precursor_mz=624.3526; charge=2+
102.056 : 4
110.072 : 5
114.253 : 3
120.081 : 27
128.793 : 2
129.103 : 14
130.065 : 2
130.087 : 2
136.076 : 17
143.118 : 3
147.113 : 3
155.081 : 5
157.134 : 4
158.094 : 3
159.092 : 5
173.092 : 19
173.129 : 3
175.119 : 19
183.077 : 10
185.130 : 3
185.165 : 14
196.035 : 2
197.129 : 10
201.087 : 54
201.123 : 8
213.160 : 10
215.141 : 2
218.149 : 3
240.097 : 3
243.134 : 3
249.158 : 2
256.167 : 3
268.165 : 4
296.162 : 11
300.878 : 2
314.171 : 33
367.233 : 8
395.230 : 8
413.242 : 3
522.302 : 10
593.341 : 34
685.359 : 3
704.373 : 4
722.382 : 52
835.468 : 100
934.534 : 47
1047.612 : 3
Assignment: EALVLEASFLR 0.99
Precursor error: -1.2 ppm | Intensity explained: 81% | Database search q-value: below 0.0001 | Residues the ladder does not order: E1-A2, S8-L10
Ions assigned: 102.06 is a1, 120.08 is imm(F), 157.13 is AL-CO internal, 158.09 is y1-NH3, 173.09 is a2, 175.12 is y1, 183.08 is b2-H2O, 185.13 is AL internal, 185.17 is LV-CO internal, 201.09 is b2, 213.16 is LV internal, 215.14 is LE-CO internal, 243.13 is LE internal, 296.16 is b3-H2O, 314.17 is b3, 395.23 is b4-H2O, 413.24 is b4, 522.30 is y4, 593.34 is y5, 704.37 is y6-H2O, 722.38 is y6, 835.47 is y7, 934.53 is y8, 1047.61 is y9

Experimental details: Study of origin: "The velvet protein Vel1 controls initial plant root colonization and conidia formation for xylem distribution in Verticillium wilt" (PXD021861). The sample is from Verticillium dahliae JR2. The proteins were cleaved with trypsin. Source instrument: Q Exactive HF. Fragment m/z values are singly charged equivalents where a charge could be assigned, and as recorded otherwise.